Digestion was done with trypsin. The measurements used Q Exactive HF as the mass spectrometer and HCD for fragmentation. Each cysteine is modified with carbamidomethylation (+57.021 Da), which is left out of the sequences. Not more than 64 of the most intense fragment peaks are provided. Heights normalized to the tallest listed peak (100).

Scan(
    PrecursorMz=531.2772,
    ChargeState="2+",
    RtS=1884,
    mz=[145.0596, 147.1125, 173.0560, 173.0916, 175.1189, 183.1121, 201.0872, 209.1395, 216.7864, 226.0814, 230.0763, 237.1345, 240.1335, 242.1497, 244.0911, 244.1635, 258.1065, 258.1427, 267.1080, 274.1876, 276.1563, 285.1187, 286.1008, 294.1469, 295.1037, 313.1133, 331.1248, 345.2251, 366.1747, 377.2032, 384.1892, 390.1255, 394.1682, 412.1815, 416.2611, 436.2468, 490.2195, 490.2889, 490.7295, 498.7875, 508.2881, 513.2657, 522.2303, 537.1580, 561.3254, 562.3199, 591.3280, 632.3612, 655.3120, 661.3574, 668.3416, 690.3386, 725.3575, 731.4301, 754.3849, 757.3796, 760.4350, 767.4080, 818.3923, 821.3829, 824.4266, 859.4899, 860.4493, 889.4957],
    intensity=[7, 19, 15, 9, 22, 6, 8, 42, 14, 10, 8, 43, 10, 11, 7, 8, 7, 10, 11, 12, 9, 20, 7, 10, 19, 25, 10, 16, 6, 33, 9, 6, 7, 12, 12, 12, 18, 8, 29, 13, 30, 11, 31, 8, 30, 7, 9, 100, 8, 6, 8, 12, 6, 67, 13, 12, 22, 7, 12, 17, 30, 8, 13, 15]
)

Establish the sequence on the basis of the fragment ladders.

The precursor has m/z 531.2772 and charge 2+, which gives a neutral mass of 1060.540 Da.

Take water plus a proton (19.018) as the start and read the y series from the C-terminus:
y1 147.1125: +128.0947 = K
y2 276.1563: +129.0438 = E
y3 377.2032: +101.0469 = T
y4 490.2889: +113.0857 = L/I
y5 561.3254: +71.0365 = A
y6 632.3612: +71.0358 = A
y7 731.4301: +99.0689 = V
y9 889.4957: +158.0656 = a gap, perhaps A + S, or G + T
Whole peptide (MH+) minus the last y ion: 172.05 = a gap, perhaps D + G

The b series goes from the N-terminus, and its starting value is a proton (1.007):
b2 173.0560: +172.0487 = a gap, perhaps D + G
b3 230.0763: +57.0203 = G
b4 331.1248: +101.0485 = T

Combined: [172.0487 Da]GTVAALTEK. These steps give only the mass of each gap. L is written for L/I.

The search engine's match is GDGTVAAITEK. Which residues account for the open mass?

172.0487 = GD (calculated 172.048)
Total: 1060.540 Da calculated, 1060.540 Da from the precursor.

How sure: firm
Assigned peaks: a(2) = 145.0596; y(1) = 147.1125; b(2) = 173.0560; b(3) = 230.0763; internal VAA = 242.1497; y(2)-H2O = 258.1427; y(2) = 276.1563; b(4)-H2O = 313.1133; b(4) = 331.1248; y(3) = 377.2032; b(5)-H2O = 412.1815; y(9)-H2O^2 = 436.2468; y(4) = 490.2889; y(5) = 561.3254; y(6) = 632.3612; y(7) = 731.4301; y(9) = 889.4957